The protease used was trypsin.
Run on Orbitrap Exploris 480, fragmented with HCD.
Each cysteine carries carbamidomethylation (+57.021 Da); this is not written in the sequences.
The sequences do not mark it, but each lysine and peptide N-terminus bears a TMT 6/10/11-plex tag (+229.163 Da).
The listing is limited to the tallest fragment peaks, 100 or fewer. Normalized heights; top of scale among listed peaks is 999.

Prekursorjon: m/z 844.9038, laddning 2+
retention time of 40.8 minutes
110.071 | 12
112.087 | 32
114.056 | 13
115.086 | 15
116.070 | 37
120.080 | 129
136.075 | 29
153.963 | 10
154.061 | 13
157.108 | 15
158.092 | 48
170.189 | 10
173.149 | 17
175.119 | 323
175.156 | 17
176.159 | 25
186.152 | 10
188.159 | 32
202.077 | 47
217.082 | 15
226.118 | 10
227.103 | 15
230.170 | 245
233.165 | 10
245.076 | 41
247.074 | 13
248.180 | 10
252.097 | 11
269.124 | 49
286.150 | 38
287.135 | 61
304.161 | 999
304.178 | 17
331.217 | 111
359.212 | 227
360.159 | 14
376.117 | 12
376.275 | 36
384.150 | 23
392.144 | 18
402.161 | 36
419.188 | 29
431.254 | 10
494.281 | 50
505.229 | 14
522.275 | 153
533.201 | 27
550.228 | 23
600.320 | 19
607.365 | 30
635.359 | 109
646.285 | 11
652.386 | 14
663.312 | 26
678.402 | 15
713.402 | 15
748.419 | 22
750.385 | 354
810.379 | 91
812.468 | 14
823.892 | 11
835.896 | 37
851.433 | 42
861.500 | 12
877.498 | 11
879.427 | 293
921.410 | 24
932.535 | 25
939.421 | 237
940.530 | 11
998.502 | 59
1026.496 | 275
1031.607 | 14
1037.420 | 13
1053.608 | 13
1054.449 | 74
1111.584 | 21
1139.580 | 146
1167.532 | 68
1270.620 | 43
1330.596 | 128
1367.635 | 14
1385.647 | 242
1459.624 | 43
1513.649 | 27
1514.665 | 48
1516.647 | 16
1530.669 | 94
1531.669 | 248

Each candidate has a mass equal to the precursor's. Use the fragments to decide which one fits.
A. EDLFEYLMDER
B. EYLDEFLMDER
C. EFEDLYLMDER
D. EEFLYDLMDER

B, sequence EYLDEFLMDER.

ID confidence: 99%
Assigned peaks: immonium R-NH3 (112.087) | immonium F (120.080) | immonium Y (136.075) | y1-H2O (157.108) | y1-NH3 (158.092) | y1 (175.119) | internal-DE-CO (217.082) | whole tag (230.170) | internal-DE (245.076) | internal-MD (247.074) | y2-H2O (286.150) | y2-NH3 (287.135) | y2 (304.161) | a1 (331.217) | b1 (359.212) | internal-LMD (360.159) | internal-MDE (376.117) | internal-DEF (392.144) | y3-NH3 (402.161) | y3 (419.188) | a2 (494.281) | internal-LDEF (505.229) | b2 (522.275) | y4-NH3 (533.201) | y4 (550.228) | a3 (607.365) | b3 (635.359) | y5-NH3 (646.285) | y5 (663.312) | b4 (750.385) | y6 (810.379) | p-H2O++ (835.896) | a5 (851.433) | b5 (879.427) | y7-H2O (921.410) | y7 (939.421) | a6 (998.502) | b6 (1026.496) | y8-NH3 (1037.420) | y8 (1054.449) | a7 (1111.584) | b7 (1139.580) | y9 (1167.532) | b8 (1270.620) | y10 (1330.596) | b9-H2O (1367.635) | b9 (1385.647)
Probable second peptide in the scan: YLNQLAVQAEMIDAQNQK, 3+, precursor 845.79. Ions: y1 (376.275) | b4 (748.419) | b5 (861.500) | b6 (932.535) | b7 (1031.607)